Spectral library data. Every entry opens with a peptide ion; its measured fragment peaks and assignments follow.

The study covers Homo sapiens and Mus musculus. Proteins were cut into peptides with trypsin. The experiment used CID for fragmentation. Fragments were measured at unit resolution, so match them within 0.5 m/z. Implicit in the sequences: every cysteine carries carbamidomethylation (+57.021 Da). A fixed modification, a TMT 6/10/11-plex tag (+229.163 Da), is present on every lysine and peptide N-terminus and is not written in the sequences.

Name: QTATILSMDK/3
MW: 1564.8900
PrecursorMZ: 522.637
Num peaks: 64
219.0 3
311.6 10 y3++
316.1 4
334.1 5
335.7 2
349.8 2
355.3 15 y4++
363.9 13 b5-H2O++
372.7 11 b5++
375.6 4
376.3 26 y1
377.2 2 y1 13C
402.7 6
411.9 16 y5++
429.3 46 b6++
430.4 2
434.6 2
445.4 2
447.2 7
454.9 2
460.3 2
463.0 3
463.9 53 b7-H2O++
464.9 2
472.2 2
472.9 61 b7++
490.2 3
491.3 100 y2
492.3 10 y2 13C
493.0 2
499.6 2
500.8 3
503.9 4
510.6 5
511.5 3
513.7 2
514.5 3
516.6 22 parent-H2O+++
529.4 22 b8-H2O++
530.3 2
538.4 7 b8++
567.4 2
595.8 4
613.3 5 b4-H2O
622.4 24 y3
623.3 2 y3 13C
631.3 7 b4
691.3 2
706.0 2
708.5 3
709.4 29 y4
710.4 3 y4 13C
743.5 3
744.5 29 b5
745.5 4 b5 13C
804.2 3
829.3 3
857.5 16 b6
886.3 2
887.4 6
888.5 2
926.5 21 b7-H2O
927.5 2
944.6 4 b7
P(correct): 99%

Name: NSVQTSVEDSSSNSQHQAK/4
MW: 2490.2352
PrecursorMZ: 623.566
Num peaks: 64
329.7 3
356.7 9 y4++
371.2 4
376.4 3 y1
405.8 24
415.0 18
423.7 3
431.1 6 b2
455.7 7
464.5 59 y6++
473.3 16
473.9 7
513.2 5
516.2 6
521.3 11 y7++
528.9 8
530.3 15 b3
537.6 8
538.3 8
549.8 3
556.4 5
562.7 4
564.7 24
565.4 18
572.4 4
578.5 8 y14+++
600.3 8
605.6 3
608.4 21 y9++
609.2 4
610.2 9
610.8 5
612.1 10 y15+++
614.8 64
638.4 8
639.2 4
648.9 6
651.7 12 y10++
652.5 13
654.8 4
658.4 9 b4
659.5 4 b4 13C
673.4 17 b11-H2O++
700.7 13
705.8 10
709.3 20 y11++
710.0 19
717.3 8
756.4 9
759.5 7 b5
764.9 16
765.6 6
766.6 3
774.1 100 y12++
814.6 4
823.3 13
824.1 8
826.5 8 b14++
828.3 4
846.5 4 b6
847.5 3
867.0 9 y14++
918.5 3
945.6 7 b7
P(correct): 99%